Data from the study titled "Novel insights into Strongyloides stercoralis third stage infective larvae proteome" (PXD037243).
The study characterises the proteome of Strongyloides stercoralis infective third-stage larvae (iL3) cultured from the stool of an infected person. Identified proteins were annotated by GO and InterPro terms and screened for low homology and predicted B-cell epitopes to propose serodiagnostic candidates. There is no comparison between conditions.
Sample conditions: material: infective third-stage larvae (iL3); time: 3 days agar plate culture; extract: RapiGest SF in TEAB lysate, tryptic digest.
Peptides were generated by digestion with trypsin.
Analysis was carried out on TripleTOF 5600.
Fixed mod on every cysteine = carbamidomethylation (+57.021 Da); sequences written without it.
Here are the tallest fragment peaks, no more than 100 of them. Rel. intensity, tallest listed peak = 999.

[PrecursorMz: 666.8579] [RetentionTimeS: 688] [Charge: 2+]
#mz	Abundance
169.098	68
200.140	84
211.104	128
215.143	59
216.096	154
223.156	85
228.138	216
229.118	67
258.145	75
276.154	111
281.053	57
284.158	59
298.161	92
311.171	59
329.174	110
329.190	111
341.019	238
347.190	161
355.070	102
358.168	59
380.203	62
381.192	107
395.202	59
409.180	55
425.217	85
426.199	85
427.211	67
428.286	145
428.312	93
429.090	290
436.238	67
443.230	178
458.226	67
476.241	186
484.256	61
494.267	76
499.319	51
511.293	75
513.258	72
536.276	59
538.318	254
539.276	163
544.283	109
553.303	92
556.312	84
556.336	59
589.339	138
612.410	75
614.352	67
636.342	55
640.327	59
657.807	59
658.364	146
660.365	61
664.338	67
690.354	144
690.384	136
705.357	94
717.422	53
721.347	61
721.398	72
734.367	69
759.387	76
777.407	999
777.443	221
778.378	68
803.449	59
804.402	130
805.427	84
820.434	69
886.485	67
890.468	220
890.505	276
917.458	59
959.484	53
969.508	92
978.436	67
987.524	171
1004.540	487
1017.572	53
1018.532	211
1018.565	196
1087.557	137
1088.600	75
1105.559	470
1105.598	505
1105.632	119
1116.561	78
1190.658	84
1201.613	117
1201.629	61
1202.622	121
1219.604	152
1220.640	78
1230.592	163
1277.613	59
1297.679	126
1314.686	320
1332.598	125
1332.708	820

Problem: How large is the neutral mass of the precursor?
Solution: The m/z less the proton mass (1.00728), all multiplied by 2, is 1331.701 Da.

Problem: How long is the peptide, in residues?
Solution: Peptide length = 12 residues.

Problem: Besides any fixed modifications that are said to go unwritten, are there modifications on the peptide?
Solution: No, there is none to report.

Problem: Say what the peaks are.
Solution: 276.15 is y_2; 347.19 is y_3; 476.24 is y_4; 690.35 is y_6; 777.41 is y_7; 890.47 is y_8; 1004.54 is y_9; 1105.56 is y_10; 1219.60 is y_11; 228.14 is b_2; 443.23 is b_4; 556.31 is b_5; 258.15 is y_2-18; 458.23 is y_4-18; 759.39 is y_7-18; 380.20 is y_7-18^2+; 1087.56 is y_10-18; 544.28 is y_10-18^2+; 1201.61 is y_11-18; 211.10 is b_2-17; 311.17 is b_3-18; 425.22 is b_4-18; 426.20 is b_4-17; 539.28 is b_5-17; 969.51 is b_9-17; 200.14 is a_2; 1332.71 is parent; 1202.62 is y_11-18 isotope

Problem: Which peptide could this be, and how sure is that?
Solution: {"LNTNLSTLEAEK": "secure"}